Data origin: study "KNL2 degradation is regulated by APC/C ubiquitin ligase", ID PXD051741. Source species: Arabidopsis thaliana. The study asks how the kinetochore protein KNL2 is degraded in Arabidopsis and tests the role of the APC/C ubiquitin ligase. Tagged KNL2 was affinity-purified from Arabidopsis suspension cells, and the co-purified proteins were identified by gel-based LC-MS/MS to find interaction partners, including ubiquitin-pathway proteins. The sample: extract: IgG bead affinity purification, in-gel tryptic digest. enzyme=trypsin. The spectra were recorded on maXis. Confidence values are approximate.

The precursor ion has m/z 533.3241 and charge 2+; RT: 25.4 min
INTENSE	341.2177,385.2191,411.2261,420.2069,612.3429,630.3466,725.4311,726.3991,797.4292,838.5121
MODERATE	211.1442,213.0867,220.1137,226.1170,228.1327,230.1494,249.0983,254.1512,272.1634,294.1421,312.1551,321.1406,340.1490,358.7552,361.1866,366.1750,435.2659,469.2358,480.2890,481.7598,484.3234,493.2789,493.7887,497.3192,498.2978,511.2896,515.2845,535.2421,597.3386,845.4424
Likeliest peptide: NLIIDRPPK
Conf.: high, 99%
Close rivals: none
Modifications: none | Molecular formula: C48H84N14O13 | Error: -0.5 ppm | Intensity explained: 32% | Bonds covered: 5 of 8 | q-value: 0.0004 | Observed mass: 1064.634 Da
Assignments:
b6 725.4311
y7 838.5121
b3 341.2177
y5 612.3429
int. IDR 385.2191
y4 497.3192
b2 228.1327
y4-NH3 480.2890